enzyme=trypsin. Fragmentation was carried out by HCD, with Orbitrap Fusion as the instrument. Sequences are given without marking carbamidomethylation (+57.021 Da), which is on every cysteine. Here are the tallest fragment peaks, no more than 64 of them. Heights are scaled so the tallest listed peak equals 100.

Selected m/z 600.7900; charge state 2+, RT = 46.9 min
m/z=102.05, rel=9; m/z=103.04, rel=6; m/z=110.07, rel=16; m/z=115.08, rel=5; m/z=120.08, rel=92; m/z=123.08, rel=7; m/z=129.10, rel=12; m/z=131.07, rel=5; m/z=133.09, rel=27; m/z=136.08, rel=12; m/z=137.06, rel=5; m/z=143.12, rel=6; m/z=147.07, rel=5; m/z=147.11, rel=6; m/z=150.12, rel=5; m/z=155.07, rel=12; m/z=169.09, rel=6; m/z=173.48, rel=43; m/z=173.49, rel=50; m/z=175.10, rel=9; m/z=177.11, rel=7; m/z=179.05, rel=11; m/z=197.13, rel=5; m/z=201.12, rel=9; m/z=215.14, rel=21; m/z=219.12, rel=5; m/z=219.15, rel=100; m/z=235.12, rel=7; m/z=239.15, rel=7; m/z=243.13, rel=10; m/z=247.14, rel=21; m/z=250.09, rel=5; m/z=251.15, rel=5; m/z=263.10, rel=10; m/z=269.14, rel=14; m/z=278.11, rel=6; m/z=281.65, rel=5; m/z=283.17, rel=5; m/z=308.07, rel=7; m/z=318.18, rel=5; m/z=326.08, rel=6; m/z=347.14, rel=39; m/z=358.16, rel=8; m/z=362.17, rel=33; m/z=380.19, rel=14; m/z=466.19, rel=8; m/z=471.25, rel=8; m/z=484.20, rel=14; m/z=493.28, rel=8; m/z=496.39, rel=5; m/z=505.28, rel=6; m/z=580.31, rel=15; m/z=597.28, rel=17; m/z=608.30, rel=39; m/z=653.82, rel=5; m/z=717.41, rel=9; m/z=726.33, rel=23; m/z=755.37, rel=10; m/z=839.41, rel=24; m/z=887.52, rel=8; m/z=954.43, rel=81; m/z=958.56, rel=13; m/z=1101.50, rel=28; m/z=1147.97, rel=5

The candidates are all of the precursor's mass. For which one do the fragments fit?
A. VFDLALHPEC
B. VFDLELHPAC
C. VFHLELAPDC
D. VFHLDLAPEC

Candidate B. Matched ions (b and y): 7 for A, 11 for B, 4 for C and 4 for D.

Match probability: 99%
Peak assignments: 179.05 y1, 250.09 y2, 347.14 y3, 484.20 y4, 597.28 y5, 726.33 y6, 839.41 y7, 954.43 y8, 1101.50 y9, 247.14 b2, 362.17 b3, 466.19 y4-H2O, 219.15 a2, 215.14 int(LE-CO), 235.12 int(HP), 243.13 int(LE), 251.15 int(LH), 263.10 int(FD), 358.16 int(DLE), 380.19 int(ELH), 471.25 int(DLEL), 493.28 int(LELH), 102.05 imm(E), 110.07 imm(H), 120.08 imm(F)